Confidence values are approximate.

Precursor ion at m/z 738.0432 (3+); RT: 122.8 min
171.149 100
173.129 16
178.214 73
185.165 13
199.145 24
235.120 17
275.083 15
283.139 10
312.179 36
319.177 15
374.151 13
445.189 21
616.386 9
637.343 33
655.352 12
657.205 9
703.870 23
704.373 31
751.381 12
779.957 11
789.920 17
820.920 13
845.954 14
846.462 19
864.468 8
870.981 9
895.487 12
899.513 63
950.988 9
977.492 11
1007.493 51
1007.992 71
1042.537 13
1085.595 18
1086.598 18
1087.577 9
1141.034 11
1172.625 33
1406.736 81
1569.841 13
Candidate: VVGGC[Carbamidomethyl]VAYPHSWPWQISLR (highly likely)
Elemental formula: C103H150N28O25S; Monoisotopic mass: 2211.1048 Da; Explained intensity: 60%; Bonds covered: 8 of 18; Protein match: Plasminogen (PLG, P12545); Taxon: Macaca mulatta
Annotation: 616.386 = y5 | 899.513 = y7 +PW | 1085.595 = y8 +W | 1172.625 = y9 +S | 655.352 = y10 2+ +H | 1406.736 = y11 +P | 703.870 = y11 2+ | 820.920 = y13 2+ +AY | 1007.493 = y17 2+ | 199.145 = b2 +VV | 171.149 = a2 | 235.120 = internal PH | 275.083 = internal GGC[Carbamidomethyl] | 374.151 = internal VGGC[Carbamidomethyl] | 704.373 = y11 2+ M+1 | 1007.992 = y17 2+ M+1 | 1086.598 = y8 M+1

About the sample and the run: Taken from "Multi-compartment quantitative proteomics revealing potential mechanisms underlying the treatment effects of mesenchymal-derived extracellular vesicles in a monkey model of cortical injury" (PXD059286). Sample from Macaca mulatta. Experimental condition: material: depleted plasma; health: cortical injury of primary motor cortex; time: 14 days after injury (before second infusion). The enzyme used for digestion was trypsin. Spectra were acquired by HCD fragmentation; the instrument was Orbitrap Fusion Lumos.